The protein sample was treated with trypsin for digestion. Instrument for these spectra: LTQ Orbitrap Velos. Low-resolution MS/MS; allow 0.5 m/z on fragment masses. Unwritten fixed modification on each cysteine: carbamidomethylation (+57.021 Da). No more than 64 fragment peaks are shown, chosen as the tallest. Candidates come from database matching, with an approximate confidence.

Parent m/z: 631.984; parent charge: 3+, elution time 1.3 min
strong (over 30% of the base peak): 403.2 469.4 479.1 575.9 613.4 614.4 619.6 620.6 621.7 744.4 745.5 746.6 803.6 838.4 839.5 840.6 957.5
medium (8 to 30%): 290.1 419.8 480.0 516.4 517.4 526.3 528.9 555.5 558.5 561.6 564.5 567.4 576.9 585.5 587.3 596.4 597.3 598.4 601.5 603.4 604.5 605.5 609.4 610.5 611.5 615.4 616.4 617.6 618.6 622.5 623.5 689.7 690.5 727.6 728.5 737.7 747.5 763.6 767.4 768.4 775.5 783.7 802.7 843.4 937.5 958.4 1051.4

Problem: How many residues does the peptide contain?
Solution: 18 residues.

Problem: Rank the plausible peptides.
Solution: FGM[+15.9949]AGSSIAVNVNNLLDR
Certainty: very high
Runners-up: none

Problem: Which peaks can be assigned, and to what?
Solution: y2 290.1; y3 403.2; b9++ 419.8; b10++ 469.4; y4 516.4; b11++ 526.3; y9++ 528.9; y10++ 564.5; b12++ 575.9; y11++ 620.6; y6 744.4; y6 isotope 745.5; b15++ 746.6; b8 767.4; b8 isotope 768.4; b9 838.4; y7 843.4; b10 937.5; y8 957.5; y8 isotope 958.4; b11 1051.4

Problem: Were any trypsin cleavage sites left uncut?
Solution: No site was missed.

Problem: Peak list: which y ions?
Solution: y2, y3, y4, y6, y7, y8, y9, y10 and y11.

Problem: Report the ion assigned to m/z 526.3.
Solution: That's b11++ at m/z 526.3, in other words the first 11 residues (FGMAGSSIAVN), charge 2+.

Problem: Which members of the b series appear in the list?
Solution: b8, b9, b10, b11, b12 and b15.